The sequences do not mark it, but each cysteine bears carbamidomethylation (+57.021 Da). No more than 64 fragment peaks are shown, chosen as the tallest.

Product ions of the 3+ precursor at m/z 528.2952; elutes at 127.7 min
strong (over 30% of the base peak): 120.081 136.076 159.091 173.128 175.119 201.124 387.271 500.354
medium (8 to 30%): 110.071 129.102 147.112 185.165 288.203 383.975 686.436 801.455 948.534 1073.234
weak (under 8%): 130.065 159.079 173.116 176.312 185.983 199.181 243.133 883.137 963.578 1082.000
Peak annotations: y1+ +R at 175.119, y2+ +L at 288.203, y3+ +V at 387.271, y4+ +I at 500.354, y5+ +W at 686.436, y6+ +D at 801.455, y7+ +F at 948.534, b2+ +SL at 201.124, a2+ at 173.128, imm F at 120.081, imm Y at 136.076, imm W at 159.091
Possible identities:
1. SLYSALFDWIVLR, probability 0.99
Chemical formula: C77H115N17O19
Precursor mass error: +5.2 ppm
Backbone bonds with an ion: 8 of 12
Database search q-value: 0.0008
Protein: Unconventional myosin-IXb (MYO9B, Q13459)
Location: 484-496
Organism: Homo sapiens
Observed mass: 1581.864 Da
Residues the ladder does not order: S1-L2, Y3-L6

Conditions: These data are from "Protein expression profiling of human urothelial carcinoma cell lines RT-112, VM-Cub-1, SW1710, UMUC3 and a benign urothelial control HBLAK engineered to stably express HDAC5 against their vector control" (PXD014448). In terms of species, the sample is from Homo sapiens. Sample conditions: strain: UM-UC-3; material: cultured cells; genotype: empty vector control; health: urothelial carcinoma; medium: DMEM GlutaMAX with 10% fetal calf serum. Digestion enzyme: trypsin. Data were collected with HCD fragmentation on Q Exactive.